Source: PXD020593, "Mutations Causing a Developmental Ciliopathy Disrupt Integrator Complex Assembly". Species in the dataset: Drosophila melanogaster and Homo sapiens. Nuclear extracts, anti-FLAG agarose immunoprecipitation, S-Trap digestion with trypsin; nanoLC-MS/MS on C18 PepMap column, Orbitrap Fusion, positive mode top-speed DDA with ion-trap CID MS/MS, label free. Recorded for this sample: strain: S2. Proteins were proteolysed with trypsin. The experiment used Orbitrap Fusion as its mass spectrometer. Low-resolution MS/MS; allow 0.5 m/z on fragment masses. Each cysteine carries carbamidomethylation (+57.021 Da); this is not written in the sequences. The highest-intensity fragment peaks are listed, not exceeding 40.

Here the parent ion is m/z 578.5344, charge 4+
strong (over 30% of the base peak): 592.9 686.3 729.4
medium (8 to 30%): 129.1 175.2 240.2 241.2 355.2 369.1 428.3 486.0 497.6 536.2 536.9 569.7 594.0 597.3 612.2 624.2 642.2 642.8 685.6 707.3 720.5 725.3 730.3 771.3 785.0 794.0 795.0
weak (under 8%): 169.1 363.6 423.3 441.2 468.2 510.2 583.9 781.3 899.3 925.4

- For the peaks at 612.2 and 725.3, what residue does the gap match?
  It works out to 113.1, which fits leucine or isoleucine (L/I) (residue mass 113.1).

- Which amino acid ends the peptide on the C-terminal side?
  That is arginine (R).

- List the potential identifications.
  EKPAADLESSVLTDEERHER, probability 99%

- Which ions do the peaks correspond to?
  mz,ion
175.2,y1
240.2,b2-18 or b5-18^2+
355.2,b3
423.3,y3-18
441.2,y3
486.0,y7^2+
536.2,y8^2+
592.9,y9^2+
597.3,y4
612.2,b6
642.2,y10^2+
685.6,y18^3+ or y11^2+
725.3,b7
729.4,y12^2+